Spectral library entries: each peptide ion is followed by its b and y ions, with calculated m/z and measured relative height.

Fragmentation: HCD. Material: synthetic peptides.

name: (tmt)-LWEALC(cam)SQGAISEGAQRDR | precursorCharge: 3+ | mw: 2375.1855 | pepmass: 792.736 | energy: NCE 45
m/z;rel_int;label
175.119;52;y(1)
287.656;1;y(4)^2
290.146;11;y(2)
323.175;2;y(5)^2
343.254;58;b(1)
351.686;9;y(6)^2
459.723;2;y(8)^2
516.265;2;y(9)^2
529.334;29;b(2)
574.306;1;y(4)
580.294;1;y(11)^2
644.324;2;y(12)^2
658.376;95;b(3)
687.840;1;y(13)^2
729.413;100;b(4)
767.855;1;y(14)^2
831.407;2;y(7)
842.497;38;b(5)
859.916;1;y(16)^2
918.439;3;y(8)
1002.528;9;b(6)
1017.477;1;y(18)^2
1031.523;1;y(9)
1089.560;3;b(7)
1101.544;1;b(18)^2
1102.560;2;y(10)
1159.581;1;y(11)
1217.619;2;b(8)
1274.640;2;b(9)

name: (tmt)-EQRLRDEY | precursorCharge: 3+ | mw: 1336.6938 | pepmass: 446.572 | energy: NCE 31
m/z;rel_int;label
182.081;24;y(1)
322.190;14;b(3)^2
359.213;81;b(1)
487.271;10;b(2)
490.251;100;y(7)^2
514.296;10;b(6)^2
582.252;10;y(4)
695.336;24;y(5)

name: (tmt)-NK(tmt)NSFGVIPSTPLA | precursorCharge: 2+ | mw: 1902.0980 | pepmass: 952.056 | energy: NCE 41
m/z;rel_int;label
203.139;16;y(2)
300.192;53;y(3)
344.213;7;b(1)
401.239;7;y(4)
585.324;2;y(6)
603.356;100;b(7)^2
659.898;25;b(8)^2
701.471;9;b(2)
815.514;13;b(3)
902.546;11;b(4)
1049.614;16;b(5)
1088.599;2;y(11)
1106.636;55;b(6)
1205.704;36;b(7)
1318.788;11;b(8)

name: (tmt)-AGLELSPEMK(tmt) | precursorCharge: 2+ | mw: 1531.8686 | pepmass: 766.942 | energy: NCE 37
m/z;rel_int;label
301.207;30;b(1)
358.229;33;b(2)
376.276;54;y(1)
471.313;36;b(3)
507.316;44;y(2)
600.355;91;b(4)
636.359;6;y(3)
713.440;50;b(5)
733.412;100;y(4)
800.472;62;b(6)
820.444;50;y(5)
933.528;28;y(6)
1026.567;20;b(8)
1062.570;19;y(7)
1157.607;10;b(9)
1232.676;16;y(9)

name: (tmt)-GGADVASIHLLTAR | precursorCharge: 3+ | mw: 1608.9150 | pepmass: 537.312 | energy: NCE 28
m/z;rel_int;label
175.119;10;y(1)
246.156;4;y(2)
347.204;15;y(3)
355.719;100;y(6)^2
412.261;13;y(7)^2
455.777;18;y(8)^2
460.288;58;y(4)
491.296;15;y(9)^2
519.282;78;b(9)^2
530.277;74;b(4)
540.830;34;y(10)^2
573.372;81;y(5)
575.825;35;b(10)^2
598.343;10;y(11)^2
629.346;32;b(5)
632.367;11;b(11)^2
700.383;24;b(6)
710.431;82;y(6)
787.415;47;b(7)
823.515;11;y(7)
900.499;37;b(8)
910.547;16;y(8)
981.584;4;y(9)

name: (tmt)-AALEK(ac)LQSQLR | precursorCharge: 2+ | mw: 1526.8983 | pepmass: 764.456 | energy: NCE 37
m/z;rel_int;label
175.119;76;y(1)
288.203;17;y(2)
301.207;90;b(1)
372.244;64;b(2)
392.742;15;b(5)^2
485.328;36;b(3)
503.294;20;y(4)
614.371;55;b(4)
744.436;29;y(6)
784.477;100;b(5)
897.561;36;b(6)
914.542;45;y(7)
1025.619;17;b(7)
1043.584;25;y(8)
1156.668;23;y(9)
1227.706;38;y(10)

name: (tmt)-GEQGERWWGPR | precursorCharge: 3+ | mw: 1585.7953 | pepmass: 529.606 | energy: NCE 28
m/z;rel_int;label
329.193;25;y(3)
416.234;50;b(2)
429.230;50;y(6)^2
443.733;50;b(6)^2
515.273;50;y(4)
586.291;100;y(9)^2
629.812;50;b(8)^2
658.323;75;b(9)^2
701.352;25;y(5)

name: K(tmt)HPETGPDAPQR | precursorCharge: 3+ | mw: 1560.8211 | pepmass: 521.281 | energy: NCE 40
m/z;rel_int;label
175.119;41;y(1)
248.166;20;b(2)^2
400.230;24;y(3)
471.267;100;y(4)
495.324;88;b(2)
586.294;12;y(5)
683.347;22;y(6)
740.369;33;y(7)
841.416;59;y(8)
970.459;22;y(9)

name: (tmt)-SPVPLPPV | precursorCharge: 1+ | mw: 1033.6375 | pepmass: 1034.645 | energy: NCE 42
m/z;rel_int;label
215.139;92;y(2)
312.192;72;y(3)
317.202;87;b(1)
414.255;17;b(2)
513.323;100;b(3)
610.376;9;b(4)
723.460;6;b(5)

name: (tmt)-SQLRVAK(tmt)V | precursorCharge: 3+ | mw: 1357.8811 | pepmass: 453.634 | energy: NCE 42
m/z;rel_int;label
118.086;6;y(1)
317.202;27;b(1)
357.727;30;b(4)^2
401.279;3;y(5)^2
445.261;100;b(2)
457.821;7;y(6)^2
475.344;42;y(2)
521.850;7;y(7)^2
546.381;71;y(3)
558.345;30;b(3)
645.450;30;y(4)
884.552;9;b(6)

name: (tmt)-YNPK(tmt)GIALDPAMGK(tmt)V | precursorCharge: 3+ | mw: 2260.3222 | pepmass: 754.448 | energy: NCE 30
m/z;rel_int;label
393.234;3;b(1)
416.252;5;y(6)^2
481.297;3;b(4)^2
507.276;3;b(2)
509.808;1;b(5)^2
532.366;5;y(3)
566.350;9;b(6)^2
601.869;10;b(7)^2
658.411;9;b(8)^2
663.406;4;y(4)
715.924;100;b(9)^2
734.443;2;y(5)
764.450;2;b(10)^2
799.969;4;b(11)^2
831.496;40;y(6)
865.489;2;b(12)^2
878.034;5;y(13)^2
935.055;3;y(14)^2
946.523;4;y(7)
1059.607;2;y(8)
1130.644;2;y(9)
1430.841;2;b(9)

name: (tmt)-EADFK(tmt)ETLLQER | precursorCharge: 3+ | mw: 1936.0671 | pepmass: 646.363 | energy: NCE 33
m/z;rel_int;label
175.119;61;y(1)
304.162;5;y(2)
359.213;18;b(1)
430.250;5;b(2)
432.220;4;y(3)
525.305;11;b(5)^2
545.277;66;b(3)
589.827;20;b(6)^2
623.372;5;y(8)^2
640.350;36;b(7)^2
658.388;4;y(5)
692.345;3;b(4)
696.892;100;b(8)^2
753.434;20;b(9)^2
759.436;8;y(6)
789.938;11;y(11)^2
817.464;11;b(10)^2
881.985;19;b(11)^2
888.479;4;y(7)